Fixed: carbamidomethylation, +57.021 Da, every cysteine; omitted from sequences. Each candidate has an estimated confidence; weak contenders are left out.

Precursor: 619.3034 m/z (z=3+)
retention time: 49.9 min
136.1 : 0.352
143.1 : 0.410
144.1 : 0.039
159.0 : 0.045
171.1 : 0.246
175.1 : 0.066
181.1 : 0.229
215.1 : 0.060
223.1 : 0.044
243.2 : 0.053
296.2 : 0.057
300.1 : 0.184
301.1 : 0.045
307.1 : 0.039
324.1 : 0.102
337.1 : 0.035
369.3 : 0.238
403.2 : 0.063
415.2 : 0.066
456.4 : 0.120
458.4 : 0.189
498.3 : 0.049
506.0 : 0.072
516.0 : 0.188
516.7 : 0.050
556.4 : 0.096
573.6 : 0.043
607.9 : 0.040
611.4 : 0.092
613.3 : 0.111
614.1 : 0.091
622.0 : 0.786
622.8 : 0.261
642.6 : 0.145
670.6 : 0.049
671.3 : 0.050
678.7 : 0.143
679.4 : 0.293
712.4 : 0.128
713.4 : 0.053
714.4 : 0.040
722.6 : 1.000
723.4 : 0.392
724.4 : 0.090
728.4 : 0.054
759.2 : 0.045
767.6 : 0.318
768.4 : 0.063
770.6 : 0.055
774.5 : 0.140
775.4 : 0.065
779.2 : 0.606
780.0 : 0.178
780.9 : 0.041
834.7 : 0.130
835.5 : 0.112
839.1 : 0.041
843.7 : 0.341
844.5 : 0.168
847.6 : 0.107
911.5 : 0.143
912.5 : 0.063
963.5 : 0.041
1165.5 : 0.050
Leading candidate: GLELSNPDDENIRPMR
Certainty: secure, 99%
Modifications: none | Formula: C76H126N24O28S | Theoretical neutral mass: 1854.8894 Da | Error: -0.6 ppm | Explained intensity: 44% | Bonds covered: 10 of 15 | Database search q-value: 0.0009 | Precursor neutral mass: 1854.888 Da | Residues whose order the peaks leave open: G1-L2, E10-R13, P14-M15
What each peak is: {"a2": 143.1, "b2": 171.1, "y1": 175.1, "b3": 300.1, "y3": 403.2, "y7 2+": 458.4, "y8 2+": 516.0, "y9 2+": 573.6, "y10 2+": 622.0, "y11 2+": 678.7, "y12 2+": 722.6, "y13 2+": 779.2, "y14 2+": 843.7}

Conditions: Digestion: trypsin. Precursors were fragmented using HCD; instrument: Orbitrap Fusion. Low-resolution MS/MS; allow 0.5 m/z on fragment masses.